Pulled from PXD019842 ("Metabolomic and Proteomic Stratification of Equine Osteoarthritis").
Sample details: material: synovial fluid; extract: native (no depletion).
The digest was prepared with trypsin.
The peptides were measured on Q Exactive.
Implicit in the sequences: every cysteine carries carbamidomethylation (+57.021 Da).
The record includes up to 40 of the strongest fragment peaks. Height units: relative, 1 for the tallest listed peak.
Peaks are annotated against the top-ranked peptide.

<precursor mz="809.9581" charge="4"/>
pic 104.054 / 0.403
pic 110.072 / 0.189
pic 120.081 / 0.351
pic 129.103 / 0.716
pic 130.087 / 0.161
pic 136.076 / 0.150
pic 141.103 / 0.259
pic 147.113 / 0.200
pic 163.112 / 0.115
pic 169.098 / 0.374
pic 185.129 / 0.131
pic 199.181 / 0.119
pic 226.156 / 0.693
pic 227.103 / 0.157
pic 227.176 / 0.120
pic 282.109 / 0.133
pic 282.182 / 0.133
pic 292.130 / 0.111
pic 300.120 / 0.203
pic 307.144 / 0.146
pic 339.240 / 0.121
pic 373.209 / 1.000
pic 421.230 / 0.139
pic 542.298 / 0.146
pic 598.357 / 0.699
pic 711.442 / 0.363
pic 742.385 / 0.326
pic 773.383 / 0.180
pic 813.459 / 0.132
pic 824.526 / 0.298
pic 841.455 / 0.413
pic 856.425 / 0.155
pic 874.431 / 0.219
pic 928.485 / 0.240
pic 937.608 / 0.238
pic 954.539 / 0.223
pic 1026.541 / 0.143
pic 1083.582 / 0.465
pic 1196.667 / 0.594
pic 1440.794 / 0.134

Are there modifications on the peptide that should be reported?
No modification to report.

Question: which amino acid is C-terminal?
K, that is, lysine.

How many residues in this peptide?
29 residues long.

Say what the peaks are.
y1 +K 147.113; y3 +PE 373.209; y5 +PK 598.357; y6 +L 711.442; y7 +I 824.526; y8 +L 937.608; b7 742.385; b8 +V 841.455; b8++ 421.230; b9 +I 954.539; b10 +E 1083.582; b10++ 542.298; b11 +L 1196.667; b13 +PF 1440.794; b15++ +KG 813.459; b17++ +DD 928.485; y1-H2O 129.103; y1-NH3 130.087; b19-H2O++ 1026.541; int. LI-CO 199.181; int. PK 226.156; int. PE 227.103; int. LI 227.176; int. LPK 339.240; imm M 104.054; imm F 120.081

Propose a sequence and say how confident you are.
RVAEGTQVIELPFKGDDITMVLILPKPEK (confident, 99%)